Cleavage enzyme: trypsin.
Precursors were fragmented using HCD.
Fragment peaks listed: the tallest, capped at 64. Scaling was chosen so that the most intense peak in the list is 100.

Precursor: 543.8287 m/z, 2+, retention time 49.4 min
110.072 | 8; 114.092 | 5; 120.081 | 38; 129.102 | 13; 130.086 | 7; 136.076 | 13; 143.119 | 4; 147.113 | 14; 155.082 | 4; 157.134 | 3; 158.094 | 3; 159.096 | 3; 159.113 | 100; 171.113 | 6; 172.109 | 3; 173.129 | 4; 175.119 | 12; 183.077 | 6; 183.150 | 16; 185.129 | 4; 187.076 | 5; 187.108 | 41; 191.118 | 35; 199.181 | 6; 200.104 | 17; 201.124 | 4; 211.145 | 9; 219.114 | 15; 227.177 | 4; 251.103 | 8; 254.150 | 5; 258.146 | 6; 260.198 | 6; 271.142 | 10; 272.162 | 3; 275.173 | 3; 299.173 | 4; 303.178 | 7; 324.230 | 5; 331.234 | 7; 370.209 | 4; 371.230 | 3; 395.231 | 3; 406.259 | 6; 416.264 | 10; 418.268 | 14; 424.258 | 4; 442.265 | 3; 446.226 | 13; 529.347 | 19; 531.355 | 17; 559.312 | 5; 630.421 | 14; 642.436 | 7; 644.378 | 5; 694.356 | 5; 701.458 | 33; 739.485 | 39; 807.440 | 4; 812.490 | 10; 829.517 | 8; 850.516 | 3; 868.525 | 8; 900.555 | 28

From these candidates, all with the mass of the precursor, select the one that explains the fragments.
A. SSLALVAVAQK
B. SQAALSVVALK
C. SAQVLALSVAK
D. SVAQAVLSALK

Candidate D: SVAQAVLSALK.

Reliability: confident
Interpreted peaks: y1-H2O (129.102); y1-NH3 (130.086); internal-VA-CO (143.119); y1 (147.113); internal-AL-CO (157.134); a2 (159.113); internal-VA (171.113); internal-AQ-CO (172.109); internal-LS-CO (173.129); internal-AL (185.129); b2 (187.108); internal-AQ (200.104); internal-LS (201.124); internal-LSA-H2O (254.150); b3 (258.146); y2 (260.198); internal-AQA (271.142); internal-LSA (272.162); internal-VAQ (299.173); y3 (331.234); internal-VAQA (370.209); internal-AVLS (371.230); y8-H2O²⁺ (406.259); y4 (418.268); y9-NH3²⁺ (442.265); y5 (531.355); y6 (630.421); y7 (701.458); y8-NH3 (812.490); y8 (829.517); y9 (900.555)
Looks chimeric with: AFEPILLAGR/2 at m/z 543.82, with y1 (175.119); b2 (219.114); y3 (303.178); y4 (416.264); y5 (529.347); y6 (642.436); y7 (739.485); y8 (868.525)